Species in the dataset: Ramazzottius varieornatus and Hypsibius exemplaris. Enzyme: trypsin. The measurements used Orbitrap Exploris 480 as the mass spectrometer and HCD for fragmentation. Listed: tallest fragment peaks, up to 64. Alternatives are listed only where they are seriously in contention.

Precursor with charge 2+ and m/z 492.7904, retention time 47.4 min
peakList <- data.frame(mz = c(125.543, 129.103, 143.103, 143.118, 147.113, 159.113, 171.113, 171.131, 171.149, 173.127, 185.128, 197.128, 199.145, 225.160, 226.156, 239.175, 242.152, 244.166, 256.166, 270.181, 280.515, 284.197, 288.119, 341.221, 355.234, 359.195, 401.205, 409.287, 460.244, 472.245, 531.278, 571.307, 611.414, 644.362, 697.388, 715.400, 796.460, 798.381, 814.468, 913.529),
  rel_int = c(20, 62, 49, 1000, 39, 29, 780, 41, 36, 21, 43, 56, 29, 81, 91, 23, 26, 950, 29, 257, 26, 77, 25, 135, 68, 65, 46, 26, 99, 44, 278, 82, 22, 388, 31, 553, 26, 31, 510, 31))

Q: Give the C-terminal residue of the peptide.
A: Lysine, i.e. K.

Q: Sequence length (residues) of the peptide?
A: Residue count: 10.

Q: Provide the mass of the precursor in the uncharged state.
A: Neutral mass: 983.566 Da; formula: (m/z − 1.00728) × 2.

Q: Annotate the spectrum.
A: 147.113 -> y1+ +K | 244.166 -> y2+ +P | 359.195 -> y3+ +D | 460.244 -> y4+ +T | 531.278 -> y5+ +A | 644.362 -> y6+ +L | 715.400 -> y7+ +A | 814.468 -> y8+ +V | 913.529 -> y9+ +V | 171.113 -> b2+ +AV | 270.181 -> b3+ +V | 341.221 -> b4+ +A | 129.103 -> y1-H2O+ | 226.156 -> y2-H2O+ | 697.388 -> y7-H2O+ | 796.460 -> y8-H2O+ | 143.118 -> a2+ | 171.149 -> int. VV-CO | 185.128 -> int. AL | 199.145 -> int. VV | 256.166 -> int. ALA | 284.197 -> int. VAL | 288.119 -> int. ATD | 355.234 -> int. VALA | 401.205 -> int. LATD

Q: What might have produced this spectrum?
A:
1. AVVALATDPK, 0.99